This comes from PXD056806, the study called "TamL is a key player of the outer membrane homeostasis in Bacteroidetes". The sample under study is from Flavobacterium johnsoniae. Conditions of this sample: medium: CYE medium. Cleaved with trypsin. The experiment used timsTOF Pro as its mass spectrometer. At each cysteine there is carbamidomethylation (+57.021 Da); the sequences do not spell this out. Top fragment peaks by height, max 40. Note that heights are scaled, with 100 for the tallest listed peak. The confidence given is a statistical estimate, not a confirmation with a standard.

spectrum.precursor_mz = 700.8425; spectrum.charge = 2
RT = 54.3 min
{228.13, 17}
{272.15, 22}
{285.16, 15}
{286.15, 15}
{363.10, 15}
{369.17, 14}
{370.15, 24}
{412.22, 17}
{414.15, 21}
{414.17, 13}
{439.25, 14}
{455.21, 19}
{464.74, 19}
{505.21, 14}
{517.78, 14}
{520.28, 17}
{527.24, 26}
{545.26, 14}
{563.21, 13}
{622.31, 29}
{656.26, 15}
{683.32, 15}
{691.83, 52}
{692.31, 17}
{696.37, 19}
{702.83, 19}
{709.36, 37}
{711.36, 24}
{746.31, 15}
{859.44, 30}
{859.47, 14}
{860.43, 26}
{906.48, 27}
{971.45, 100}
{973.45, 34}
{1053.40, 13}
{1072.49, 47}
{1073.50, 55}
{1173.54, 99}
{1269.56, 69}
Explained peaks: {"y6": 622.31, "y7 +S": 709.36, "y9 +DF": 971.45, "y10 +T": 1072.49, "y11 +T": 1173.54, "b2 +IN": 228.13, "b5 +TTD": 545.26, "y12-H2O": 1269.56, "b4-H2O": 412.22, "b5-H2O": 527.24, "precursor-H2O^2": 691.83, "y10+i": 1073.50}
Ranked matches:
  INTTDFSGFEAAK, probability 99%
Modifications: none | Chemical formula: C62H93N15O22 | Mass error: +6.1 ppm | Explained intensity: 52% | Bonds covered: 6 of 12 | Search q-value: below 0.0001 | Organism: Flavobacterium johnsoniae